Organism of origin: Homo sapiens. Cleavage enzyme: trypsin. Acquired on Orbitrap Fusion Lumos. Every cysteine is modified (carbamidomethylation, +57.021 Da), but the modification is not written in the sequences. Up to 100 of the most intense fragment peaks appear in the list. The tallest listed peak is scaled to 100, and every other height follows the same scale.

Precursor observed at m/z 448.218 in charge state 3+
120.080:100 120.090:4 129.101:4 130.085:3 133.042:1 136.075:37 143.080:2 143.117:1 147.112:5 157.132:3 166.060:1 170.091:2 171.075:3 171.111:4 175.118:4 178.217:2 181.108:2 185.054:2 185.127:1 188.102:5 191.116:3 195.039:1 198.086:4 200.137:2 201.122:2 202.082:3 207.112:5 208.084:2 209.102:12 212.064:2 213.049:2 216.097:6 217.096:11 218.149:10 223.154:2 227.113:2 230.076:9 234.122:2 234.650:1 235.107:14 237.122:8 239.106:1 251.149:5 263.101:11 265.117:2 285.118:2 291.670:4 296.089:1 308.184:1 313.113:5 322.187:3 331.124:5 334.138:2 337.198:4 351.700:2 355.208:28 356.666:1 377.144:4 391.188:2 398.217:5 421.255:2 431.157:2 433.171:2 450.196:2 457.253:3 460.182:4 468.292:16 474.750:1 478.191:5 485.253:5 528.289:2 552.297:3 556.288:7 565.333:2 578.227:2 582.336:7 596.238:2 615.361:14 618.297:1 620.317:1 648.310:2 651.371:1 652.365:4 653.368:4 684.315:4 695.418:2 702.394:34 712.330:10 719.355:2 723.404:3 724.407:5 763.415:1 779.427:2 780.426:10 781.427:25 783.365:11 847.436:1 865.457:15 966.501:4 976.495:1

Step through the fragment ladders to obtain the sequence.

The precursor ion (m/z 448.218, charge 3+) has a neutral mass of 1341.632 Da.

From a start of water plus a proton (19.018), the y ions read from the C-terminal end:
y1 147.112: +128.094 = K
y2 218.149: +71.037 = A
y3 355.208: +137.059 = H
y4 468.292: +113.084 = L/I
y5 615.361: +147.069 = F
y6 702.394: +87.033 = S
y7 865.457: +163.063 = Y
y8 966.501: +101.044 = T
Last y -> MH+ (whole peptide): 376.14 = a gap, not read here

b series (read from the N-terminus; start 1.007, a proton):
b2 263.101: +262.094 = maybe D + F, or M + M; order not shown
b3 377.144: +114.043 = N
b4 478.191: +101.047 = T

Putting the steps together: [gap 262.094]NTYSFLHAK. This is not a full sequence. L is written for L/I.

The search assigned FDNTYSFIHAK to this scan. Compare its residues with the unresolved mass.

The gap of 262.094 is FD, calculated 262.095.
Calculated mass 1341.635 Da; observed 1341.632 Da.

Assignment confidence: very strong
Annotated peaks:
- imm F, 120.080
- imm Y, 136.075
- y6, 702.394
- y3, 355.208
- y4, 468.292
- y7, 865.457
- y5, 615.361
- a2, 235.107
- int(HA), 209.102
- b2, 263.101
- y2, 218.149
- int(DN), 230.076
- int(TY-CO), 237.122
- int(NT), 216.097
- int(DNT-H2O), 313.113
- int(NT-CO), 188.102
- int(SFIH), 485.253
- int(IH), 251.149
- int(DNT), 331.124
- y1, 147.112
- b4, 478.191
- int(FIH), 398.217
- y8, 966.501
- y3-H2O, 337.198
- b3, 377.144
- int(NT-H2O), 198.086
- y1-H2O, 129.101
- b4-H2O, 460.182
- int(DN-CO), 202.082
- y1-NH3, 130.085
- int(IHA), 322.187
- y6²⁺, 351.700
- a4, 450.196
- int(TY), 265.117
- int(IH-CO), 223.154
- int(HA-CO), 181.108
- y2-NH3, 201.122
- y2-H2O, 200.137
- y5²⁺, 308.184
- y8-H2O²⁺, 474.750
- y7-H2O, 847.436
- y4²⁺, 234.650